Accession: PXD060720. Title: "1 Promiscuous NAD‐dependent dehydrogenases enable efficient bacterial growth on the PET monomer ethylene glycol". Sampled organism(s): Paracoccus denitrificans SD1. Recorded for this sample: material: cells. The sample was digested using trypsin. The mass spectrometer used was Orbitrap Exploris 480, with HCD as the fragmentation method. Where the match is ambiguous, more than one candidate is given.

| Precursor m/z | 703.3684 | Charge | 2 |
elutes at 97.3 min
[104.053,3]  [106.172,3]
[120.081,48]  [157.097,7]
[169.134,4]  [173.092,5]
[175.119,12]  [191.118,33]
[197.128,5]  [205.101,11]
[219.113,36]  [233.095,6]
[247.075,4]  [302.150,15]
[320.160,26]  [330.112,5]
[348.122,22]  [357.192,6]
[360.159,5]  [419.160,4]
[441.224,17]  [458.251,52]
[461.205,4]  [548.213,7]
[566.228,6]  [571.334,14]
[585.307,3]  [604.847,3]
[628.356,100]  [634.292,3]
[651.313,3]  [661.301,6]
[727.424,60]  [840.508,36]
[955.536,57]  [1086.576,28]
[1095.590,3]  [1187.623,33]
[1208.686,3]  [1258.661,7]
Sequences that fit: {"FATMDLVGLPWR": "99%"}
PTMs: none
Molecular formula: C66H100N16O16S
Calculated mass: 1404.7224 Da
Error: -0.1 ppm
Share of listed intensity explained: 95%
Bonds covered: 10 of 11
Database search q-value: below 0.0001
Protein match: Proline--tRNA ligase (proS, A1B1L0)
Fragment matches:
[104.053,3][M immonium]  [106.172,3][n/a]
[120.081,48][F immonium]  [157.097,7][internal-VG]
[169.134,4][n/a]  [173.092,5][internal-AT]
[175.119,12][y1]  [191.118,33][a2]
[197.128,5][n/a]  [205.101,11][internal-TM-CO]
[219.113,36][b2]  [233.095,6][internal-TM]
[247.075,4][internal-MD]  [302.150,15][b3-H2O]
[320.160,26][b3]  [330.112,5][internal-TMD-H2O]
[348.122,22][internal-TMD]  [357.192,6][n/a]
[360.159,5][internal-MDL]  [419.160,4][internal-ATMD]
[441.224,17][y3-NH3]  [458.251,52][y3]
[461.205,4][internal-TMDL]  [548.213,7][b5-H2O]
[566.228,6][b5]  [571.334,14][y4]
[585.307,3][y10-H2O^2+]  [604.847,3][n/a]
[628.356,100][y5]  [634.292,3][n/a]
[651.313,3][n/a]  [661.301,6][b6-H2O]
[727.424,60][y6]  [840.508,36][y7]
[955.536,57][y8]  [1086.576,28][y9]
[1095.590,3][n/a]  [1187.623,33][y10]
[1208.686,3][n/a]  [1258.661,7][y11]